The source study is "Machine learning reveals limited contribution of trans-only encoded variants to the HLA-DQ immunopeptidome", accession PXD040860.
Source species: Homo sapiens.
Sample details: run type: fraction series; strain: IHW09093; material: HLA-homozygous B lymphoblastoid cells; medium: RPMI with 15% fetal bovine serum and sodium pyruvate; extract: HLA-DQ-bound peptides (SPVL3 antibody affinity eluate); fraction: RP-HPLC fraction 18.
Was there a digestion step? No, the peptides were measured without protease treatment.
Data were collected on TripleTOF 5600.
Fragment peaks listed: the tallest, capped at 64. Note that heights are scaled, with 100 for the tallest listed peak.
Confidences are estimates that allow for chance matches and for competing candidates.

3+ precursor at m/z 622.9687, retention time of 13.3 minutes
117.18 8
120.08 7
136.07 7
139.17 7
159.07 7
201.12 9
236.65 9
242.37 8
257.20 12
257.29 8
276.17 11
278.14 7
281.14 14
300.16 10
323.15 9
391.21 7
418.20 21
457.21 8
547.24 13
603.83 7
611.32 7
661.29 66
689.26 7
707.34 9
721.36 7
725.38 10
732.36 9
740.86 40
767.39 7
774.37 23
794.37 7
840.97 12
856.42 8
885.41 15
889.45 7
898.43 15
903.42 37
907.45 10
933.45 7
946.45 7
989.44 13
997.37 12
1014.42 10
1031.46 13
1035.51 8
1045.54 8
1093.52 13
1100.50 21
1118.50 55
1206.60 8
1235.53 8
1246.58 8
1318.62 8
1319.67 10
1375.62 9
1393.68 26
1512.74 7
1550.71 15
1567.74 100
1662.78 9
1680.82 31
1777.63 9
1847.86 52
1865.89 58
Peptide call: ADLSSFKSQELNERNE, 99%
Modifications: none | Chemical formula: C77H123N23O31 | Calculated mass: 1865.8755 Da | Mass error: +4.7 ppm | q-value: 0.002 | Protein's organism: Homo sapiens | Order not shown by the fragments: R14-E16
Ion assignments: 418.20 -> y3, 547.24 -> y4, 661.29 -> y5, 774.37 -> y6, 903.42 -> y7, 1031.46 -> y8, 1118.50 -> y9, 1246.58 -> y10, 1393.68 -> y11, 740.86 -> y12^2, 1567.74 -> y13, 1680.82 -> y14, 898.43 -> y15^2, 300.16 -> b3, 1093.52 -> b10, 1206.60 -> b11, 885.41 -> y7-H2O, 1014.42 -> y8-NH3, 1100.50 -> y9-H2O, 1375.62 -> y11-H2O, 1550.71 -> y13-NH3, 1662.78 -> y14-H2O, 889.45 -> y15-H2O^2, 732.36 -> b7-NH3, 946.45 -> b9-H2O, 794.37 -> b14-H2O^2, 159.07 -> a2, 201.12 -> int. LS, 276.17 -> int. FK